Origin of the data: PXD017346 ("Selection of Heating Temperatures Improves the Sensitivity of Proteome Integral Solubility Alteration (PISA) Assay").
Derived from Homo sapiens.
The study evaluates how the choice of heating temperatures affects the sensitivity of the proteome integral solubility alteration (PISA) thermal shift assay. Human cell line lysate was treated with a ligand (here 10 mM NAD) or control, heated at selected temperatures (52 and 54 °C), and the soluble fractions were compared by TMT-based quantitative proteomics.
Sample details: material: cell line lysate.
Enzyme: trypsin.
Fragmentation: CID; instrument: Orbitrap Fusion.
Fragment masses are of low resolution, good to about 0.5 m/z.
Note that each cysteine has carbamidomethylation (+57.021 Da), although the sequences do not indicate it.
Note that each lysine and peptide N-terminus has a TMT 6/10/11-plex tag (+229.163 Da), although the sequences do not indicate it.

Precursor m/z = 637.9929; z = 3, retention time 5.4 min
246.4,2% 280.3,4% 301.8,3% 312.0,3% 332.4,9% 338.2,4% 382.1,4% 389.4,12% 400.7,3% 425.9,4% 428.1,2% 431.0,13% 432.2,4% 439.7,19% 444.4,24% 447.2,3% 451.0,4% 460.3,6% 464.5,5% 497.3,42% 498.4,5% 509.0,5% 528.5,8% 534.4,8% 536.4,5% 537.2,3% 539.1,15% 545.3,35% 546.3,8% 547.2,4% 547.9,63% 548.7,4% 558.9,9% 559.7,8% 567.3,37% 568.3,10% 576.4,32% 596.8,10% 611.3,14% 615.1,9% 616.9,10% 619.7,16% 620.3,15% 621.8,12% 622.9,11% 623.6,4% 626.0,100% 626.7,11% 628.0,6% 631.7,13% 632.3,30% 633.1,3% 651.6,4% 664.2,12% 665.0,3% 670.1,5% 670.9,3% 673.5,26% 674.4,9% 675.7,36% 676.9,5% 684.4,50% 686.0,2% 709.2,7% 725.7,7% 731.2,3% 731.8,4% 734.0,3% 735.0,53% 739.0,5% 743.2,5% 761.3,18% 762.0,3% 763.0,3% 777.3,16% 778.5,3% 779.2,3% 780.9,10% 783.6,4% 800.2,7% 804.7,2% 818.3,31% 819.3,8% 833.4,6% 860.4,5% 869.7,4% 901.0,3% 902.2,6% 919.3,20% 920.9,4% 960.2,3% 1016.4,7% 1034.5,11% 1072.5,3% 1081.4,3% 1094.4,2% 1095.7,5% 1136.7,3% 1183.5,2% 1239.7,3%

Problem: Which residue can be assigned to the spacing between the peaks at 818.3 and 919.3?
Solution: Difference 101.0, in line with threonine (T) (residue mass 101.0).

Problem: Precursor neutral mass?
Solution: 1910.957 Da, i.e. (m/z − 1.00728) × 3.

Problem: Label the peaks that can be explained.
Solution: 545.3 (y5), 761.3 (y7 +SE), 818.3 (y8 +G), 919.3 (y9 +T), 460.3 (y9++), 1034.5 (y10 +D), 673.5 (y13++ +PLT), 567.3 (b3 +HAE), 777.3 (b5 +PL), 389.4 (b5++), 439.7 (b6++ +T), 497.3 (b7++ +D), 1094.4 (b8 +T), 547.9 (b8++), 576.4 (b9++ +G), 619.7 (b10++ +S), 684.4 (b11++ +E), 735.0 (b12++ +T), 664.2 (b4 or y13-H2O++), 546.3 (y5 isotope), 778.5 (b5 isotope), 819.3 (y8 isotope)

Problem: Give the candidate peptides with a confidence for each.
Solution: HAEPLTDTGSETPTAR (prob. 0.99)

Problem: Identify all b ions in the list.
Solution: b3, b5, b6, b7, b8, b9, b10, b11 and b12.